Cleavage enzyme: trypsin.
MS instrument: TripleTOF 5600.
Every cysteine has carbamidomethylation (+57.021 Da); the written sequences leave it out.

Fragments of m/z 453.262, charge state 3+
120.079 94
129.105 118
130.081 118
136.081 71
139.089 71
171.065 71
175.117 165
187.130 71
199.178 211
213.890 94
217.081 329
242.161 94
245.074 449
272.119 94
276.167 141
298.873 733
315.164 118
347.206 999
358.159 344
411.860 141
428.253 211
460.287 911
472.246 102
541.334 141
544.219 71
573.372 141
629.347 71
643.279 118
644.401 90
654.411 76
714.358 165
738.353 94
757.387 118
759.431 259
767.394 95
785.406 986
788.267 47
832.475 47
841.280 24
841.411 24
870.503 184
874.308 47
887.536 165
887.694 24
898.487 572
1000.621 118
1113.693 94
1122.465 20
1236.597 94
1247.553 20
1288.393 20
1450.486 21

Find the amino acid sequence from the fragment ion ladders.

The precursor, m/z 453.262 with charge state 3+, has neutral mass 1356.764 Da.

Reading from the C-terminal end, the y series starts at water plus a proton (19.018):
y1 175.117: +156.099 = R
y2 276.167: +101.050 = T
y3 347.206: +71.039 = A
y4 460.287: +113.081 = L/I
y5 573.372: +113.085 = L/I
y6 644.401: +71.029 = A
y7 759.431: +115.030 = D
y8 887.536: +128.105 = K
y9 1000.621: +113.085 = L/I
y10 1113.693: +113.072 = L/I
Last y ion to whole peptide (MH+): 244.08 = possibly D + E, or M(+15.99) + P

b ladder, read from the N-terminal end, beginning with a proton (1.007):
b2 245.074: +244.067 = possibly D + E
b3 358.159: +113.085 = L/I
b ion 714.358: +356.199 = unidentified residues
b ion 785.406: +71.048 = A
b ion 898.487: +113.081 = L/I

Partial sequence: <244.067>LLKDALLATR. Mass does not tell L from I, so L stands for either.

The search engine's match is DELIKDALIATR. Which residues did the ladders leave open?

244.067: DE, 244.070 by calculation
Calculated mass 1356.761 Da; observed 1356.764 Da.

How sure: 99%
Assigned peaks: {"175.12": "y1 +R", "276.17": "y2 +T", "347.21": "y3 +A", "460.29": "y4 +I", "573.37": "y5 +L", "644.40": "y6 +A", "759.43": "y7 +D", "887.54": "y8 +K", "1000.62": "y9 +I", "1113.69": "y10 +L", "245.07": "b2 +DE", "358.16": "b3 +L", "714.36": "b6 +IKD", "785.41": "b7 +A", "898.49": "b8 +L", "870.50": "y8-NH3", "767.39": "b7-H2O", "217.08": "a2", "315.16": "internal KDA"}